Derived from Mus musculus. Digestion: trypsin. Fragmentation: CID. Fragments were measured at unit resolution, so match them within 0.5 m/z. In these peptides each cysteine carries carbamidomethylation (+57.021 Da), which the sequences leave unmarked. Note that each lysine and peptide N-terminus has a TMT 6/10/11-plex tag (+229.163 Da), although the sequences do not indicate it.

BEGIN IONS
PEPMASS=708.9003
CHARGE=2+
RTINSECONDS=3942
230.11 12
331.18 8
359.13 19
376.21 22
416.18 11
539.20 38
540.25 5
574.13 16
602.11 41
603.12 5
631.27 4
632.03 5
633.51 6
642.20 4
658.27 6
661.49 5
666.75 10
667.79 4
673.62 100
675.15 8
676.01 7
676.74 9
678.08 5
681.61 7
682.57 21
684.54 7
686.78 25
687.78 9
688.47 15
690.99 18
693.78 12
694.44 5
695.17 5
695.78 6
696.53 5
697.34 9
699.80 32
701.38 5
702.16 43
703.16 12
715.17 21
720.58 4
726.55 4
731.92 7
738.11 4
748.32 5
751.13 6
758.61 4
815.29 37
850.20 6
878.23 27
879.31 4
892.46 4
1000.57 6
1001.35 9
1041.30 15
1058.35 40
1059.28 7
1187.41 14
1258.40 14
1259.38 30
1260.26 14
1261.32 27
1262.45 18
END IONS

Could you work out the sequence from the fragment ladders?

Precursor m/z 708.9003, charge 2+, neutral mass 1415.786 Da.

The y-ion series, read from the C-terminus, with a start of 19.018 (water plus a proton):
y1 376.21: +357.19 = K(+229.16)
y2 539.20: +162.99 = Y
y3 702.16: +162.96 = Y
y4 815.29: +113.13 = L/I
y5 1001.35: +186.06 = W
y6 1058.35: +57.00 = G
MH+ minus the last y ion: 358.44 = E with the terminal +229.16

b-ion ladder, read starting at the N-terminus, from a single proton (1.007):
b ion 416.18: +415.17 = a gap that could be W, or A + D, or E + G, or S + V, after taking off the terminal +229.16
b ion 602.11: +185.93 = W
b ion 715.17: +113.06 = L/I
b ion 878.23: +163.06 = Y
b ion 1041.30: +163.07 = Y
From the last b ion up to MH+ less water: 357.48 = K(+229.16)

The sequence assigned to this spectrum is EGWLYYK, and its computed mass is 1415.785 Da. The masses do not tell L from I, so that choice is not read from the ladders.

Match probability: 0.99
Fragment ions: b1 or y1-NH3 = 359.13; y1 = 376.21; b2 = 416.18; y2 = 539.20; y2 isotope = 540.25; a3 = 574.13; b3 = 602.11; b3 isotope = 603.12; precursor-H2O 2+ = 699.80; y3 = 702.16; y3 isotope = 703.16; b4 = 715.17; y4 = 815.29; a5 = 850.20; b5 = 878.23; b5 isotope = 879.31; y5 = 1001.35; b6 = 1041.30; y6 = 1058.35; y6 isotope = 1059.28